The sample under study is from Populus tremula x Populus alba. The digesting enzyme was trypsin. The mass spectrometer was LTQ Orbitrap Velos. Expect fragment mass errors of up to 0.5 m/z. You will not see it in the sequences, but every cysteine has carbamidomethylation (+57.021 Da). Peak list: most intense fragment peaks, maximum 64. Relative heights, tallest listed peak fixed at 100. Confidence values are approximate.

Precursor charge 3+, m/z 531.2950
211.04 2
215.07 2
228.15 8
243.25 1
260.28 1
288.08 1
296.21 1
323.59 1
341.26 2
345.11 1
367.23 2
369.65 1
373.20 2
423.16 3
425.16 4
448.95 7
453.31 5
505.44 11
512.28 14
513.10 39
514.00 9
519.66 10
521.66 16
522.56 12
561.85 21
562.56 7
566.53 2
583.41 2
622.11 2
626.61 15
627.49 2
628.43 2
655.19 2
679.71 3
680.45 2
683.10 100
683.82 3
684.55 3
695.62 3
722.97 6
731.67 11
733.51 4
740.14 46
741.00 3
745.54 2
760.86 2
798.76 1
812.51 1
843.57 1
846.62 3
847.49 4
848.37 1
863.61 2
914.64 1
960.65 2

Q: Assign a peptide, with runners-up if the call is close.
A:
#1 INLELLYSDDKIR, probability 99%

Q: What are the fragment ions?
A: y6 = 733.51; y7^2+ = 448.95; y8^2+ = 505.44; y9^2+ = 561.85; y10^2+ = 626.61; y11^2+ = 683.10; y12^2+ = 740.14; b2 = 228.15; b3 = 341.26; b2-17 = 211.04; b4-17 = 453.31

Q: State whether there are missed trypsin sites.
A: 1, on the C-terminal side of K11.